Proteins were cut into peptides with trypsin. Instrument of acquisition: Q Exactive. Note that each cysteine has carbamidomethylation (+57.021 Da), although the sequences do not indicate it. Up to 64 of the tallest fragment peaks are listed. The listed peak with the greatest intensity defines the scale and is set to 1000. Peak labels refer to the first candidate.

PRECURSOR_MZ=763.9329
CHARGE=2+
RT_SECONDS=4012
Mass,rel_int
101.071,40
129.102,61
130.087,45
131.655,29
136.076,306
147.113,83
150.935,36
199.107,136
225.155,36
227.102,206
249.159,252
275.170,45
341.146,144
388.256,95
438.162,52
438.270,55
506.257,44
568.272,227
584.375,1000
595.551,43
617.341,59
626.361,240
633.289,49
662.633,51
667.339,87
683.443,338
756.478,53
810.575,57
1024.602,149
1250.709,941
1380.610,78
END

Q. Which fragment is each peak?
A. 584.38 -> y5, 1250.71 -> y11, 683.44 -> y6, 136.08 -> Imm-Y, 249.16 -> a2, 568.27 -> PENNI internal, 227.10 -> PE internal, 1024.60 -> y9, 341.15 -> PEN internal, 199.11 -> PE-CO internal, 388.26 -> y3, 667.34 -> PENNIV internal, 147.11 -> y1, 129.10 -> y1-H2O, 617.34 -> y11-NH3++, 438.27 -> PVLQ internal, 275.17 -> y2, 130.09 -> y1-NH3, 101.07 -> Imm-Q

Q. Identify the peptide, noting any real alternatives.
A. YLPENNIVPVLQK (99%)

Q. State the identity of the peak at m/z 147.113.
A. The peak at m/z 147.113 belongs to y1, i.e. the last residue (K), charge 1+.

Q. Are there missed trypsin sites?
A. Missed cleavages: none.